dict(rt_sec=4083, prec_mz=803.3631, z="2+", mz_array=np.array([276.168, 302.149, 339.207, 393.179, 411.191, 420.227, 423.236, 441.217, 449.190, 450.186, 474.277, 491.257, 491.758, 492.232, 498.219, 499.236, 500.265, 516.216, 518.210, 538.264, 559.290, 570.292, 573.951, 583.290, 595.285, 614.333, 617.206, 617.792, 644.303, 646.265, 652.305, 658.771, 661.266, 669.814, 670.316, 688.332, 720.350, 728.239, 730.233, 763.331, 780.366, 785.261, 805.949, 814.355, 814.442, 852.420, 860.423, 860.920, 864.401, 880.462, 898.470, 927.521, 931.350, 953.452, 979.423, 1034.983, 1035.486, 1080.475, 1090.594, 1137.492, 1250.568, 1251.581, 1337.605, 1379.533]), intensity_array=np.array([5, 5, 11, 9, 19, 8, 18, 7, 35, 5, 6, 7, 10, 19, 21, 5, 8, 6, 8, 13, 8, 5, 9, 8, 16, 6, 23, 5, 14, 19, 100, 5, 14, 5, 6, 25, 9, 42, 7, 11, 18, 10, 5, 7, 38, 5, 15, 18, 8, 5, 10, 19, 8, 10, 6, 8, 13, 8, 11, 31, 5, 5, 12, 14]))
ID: IIPGFM[Oxidation]C[Trioxidation]QGGDFTR, 55% / IIP[Oxidation]GFMC[Trioxidation]QGGDFTR, 35%
Same sequence; the site is what is uncertain.
Identified fragments for the first candidate: 276.168: y2; 423.236: y3; 538.264: y4; 595.285: y5; 652.305: y6; 780.366: y7; 931.350: y8; 1379.533: y12; 763.331: y7-NH3; 302.149: int. PGF; 728.239: int. PGFM[Oxidation]C[Trioxidation]Q

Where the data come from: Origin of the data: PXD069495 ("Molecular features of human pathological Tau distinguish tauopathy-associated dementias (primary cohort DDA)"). Source species: Homo sapiens. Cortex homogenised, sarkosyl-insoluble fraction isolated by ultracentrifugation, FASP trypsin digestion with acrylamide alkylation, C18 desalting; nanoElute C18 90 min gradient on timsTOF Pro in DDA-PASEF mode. Sample conditions: material: cerebral cortex; clinical group: chronic traumatic encephalopathy; extract: sarkosyl-insoluble fraction. Cleaved with trypsin. MS used: timsTOF Pro.